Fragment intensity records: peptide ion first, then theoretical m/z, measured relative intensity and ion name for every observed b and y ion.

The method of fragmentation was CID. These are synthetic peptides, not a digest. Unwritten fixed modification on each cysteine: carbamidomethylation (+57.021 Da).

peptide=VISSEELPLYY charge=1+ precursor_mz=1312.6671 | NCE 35
516.266	1 b5
555.281	33 y4
645.309	15 b6
668.365	7 y5
758.393	39 b7
855.446	7 b8
968.530	18 b9
1100.515	1 y9
1131.593	100 b10

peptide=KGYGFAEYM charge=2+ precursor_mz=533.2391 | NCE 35
150.058	1 y1
313.122	49 y2
349.187	3 b3
377.182	3 b7^2+
406.208	3 b4
442.164	7 y3
458.714	26 b8^2+
513.201	17 y4
553.277	20 b5
624.314	13 b6
660.270	4 y5
717.291	13 y6
753.357	89 b7
880.355	1 y7
916.420	100 b8

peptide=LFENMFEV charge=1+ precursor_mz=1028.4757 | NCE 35
390.202	1 b3
504.245	10 b4
525.238	2 y4
635.286	42 b5
639.281	7 y5
768.323	12 y6
782.354	74 b6
911.397	100 b7
915.392	1 y7